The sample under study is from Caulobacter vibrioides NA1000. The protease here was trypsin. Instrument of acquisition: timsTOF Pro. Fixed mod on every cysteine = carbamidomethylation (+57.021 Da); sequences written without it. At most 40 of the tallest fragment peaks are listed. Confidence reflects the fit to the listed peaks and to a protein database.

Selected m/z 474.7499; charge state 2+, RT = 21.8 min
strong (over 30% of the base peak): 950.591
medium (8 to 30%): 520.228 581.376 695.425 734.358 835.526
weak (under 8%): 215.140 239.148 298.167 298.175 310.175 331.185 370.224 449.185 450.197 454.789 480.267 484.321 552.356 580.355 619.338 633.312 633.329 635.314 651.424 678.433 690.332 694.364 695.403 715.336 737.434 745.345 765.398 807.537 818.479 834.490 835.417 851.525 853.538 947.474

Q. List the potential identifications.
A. {"TLTIACNR": "98%"}

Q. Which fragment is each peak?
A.
ion	m/z
b2	215.140
b3-H2O	298.175
y3	449.185
y4	520.228
y5	633.312
y6	734.358

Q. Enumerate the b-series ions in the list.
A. b2.

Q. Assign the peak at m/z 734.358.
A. Ion y6 is the peak at m/z 734.358: the last 6 residues (TIACNR), charge 1+.

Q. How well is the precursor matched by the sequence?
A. Calculation gives m/z 474.7502, hence an error of -0.6 ppm.

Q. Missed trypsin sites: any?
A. None were missed.